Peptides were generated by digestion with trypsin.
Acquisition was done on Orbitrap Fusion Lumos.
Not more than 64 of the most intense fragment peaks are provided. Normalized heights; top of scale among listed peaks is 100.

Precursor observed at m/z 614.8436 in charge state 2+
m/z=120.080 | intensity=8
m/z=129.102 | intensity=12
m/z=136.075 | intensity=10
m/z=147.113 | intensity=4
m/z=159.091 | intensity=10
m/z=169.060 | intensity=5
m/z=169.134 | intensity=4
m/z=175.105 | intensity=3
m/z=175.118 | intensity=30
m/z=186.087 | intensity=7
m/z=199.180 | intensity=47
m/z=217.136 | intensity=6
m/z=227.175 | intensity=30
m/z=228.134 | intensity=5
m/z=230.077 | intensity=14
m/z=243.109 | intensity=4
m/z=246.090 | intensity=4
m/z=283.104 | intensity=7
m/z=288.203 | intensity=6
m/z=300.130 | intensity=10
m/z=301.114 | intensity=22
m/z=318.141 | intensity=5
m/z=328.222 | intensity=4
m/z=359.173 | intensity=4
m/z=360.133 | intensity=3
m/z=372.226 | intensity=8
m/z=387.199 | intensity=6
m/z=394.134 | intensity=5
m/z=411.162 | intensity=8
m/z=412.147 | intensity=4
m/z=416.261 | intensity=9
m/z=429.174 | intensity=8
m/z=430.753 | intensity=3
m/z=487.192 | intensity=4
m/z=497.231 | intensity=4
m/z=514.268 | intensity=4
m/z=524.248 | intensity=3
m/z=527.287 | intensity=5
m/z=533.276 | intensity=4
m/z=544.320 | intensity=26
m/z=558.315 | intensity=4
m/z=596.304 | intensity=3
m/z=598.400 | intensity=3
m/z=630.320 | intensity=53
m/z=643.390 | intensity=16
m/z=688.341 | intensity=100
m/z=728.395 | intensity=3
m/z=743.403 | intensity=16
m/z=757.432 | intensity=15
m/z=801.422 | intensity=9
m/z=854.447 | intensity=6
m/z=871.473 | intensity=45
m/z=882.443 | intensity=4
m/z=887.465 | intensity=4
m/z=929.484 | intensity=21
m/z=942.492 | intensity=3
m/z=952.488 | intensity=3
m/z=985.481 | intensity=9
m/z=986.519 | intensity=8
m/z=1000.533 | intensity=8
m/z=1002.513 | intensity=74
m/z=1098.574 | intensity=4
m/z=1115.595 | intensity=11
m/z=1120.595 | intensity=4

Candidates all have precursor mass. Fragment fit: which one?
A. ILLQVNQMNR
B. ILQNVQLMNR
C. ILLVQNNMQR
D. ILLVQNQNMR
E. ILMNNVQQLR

Chosen: E (ILMNNVQQLR). Matched b and y ion counts: 4 for A, 5 for B, 4 for C, 4 for D and 10 for E.

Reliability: confident, 99%
Annotation:
175.118	y1
199.180	a2
227.175	b2
228.134	int VQ
246.090	int MN
288.203	y2
359.173	int LMN
360.133	int MNN
416.261	y3
527.287	y4-NH3
544.320	y4
643.390	y5
757.432	y6
854.447	y7-NH3
871.473	y7
985.481	y8-NH3
1002.513	y8
1098.574	y9-NH3
1115.595	y9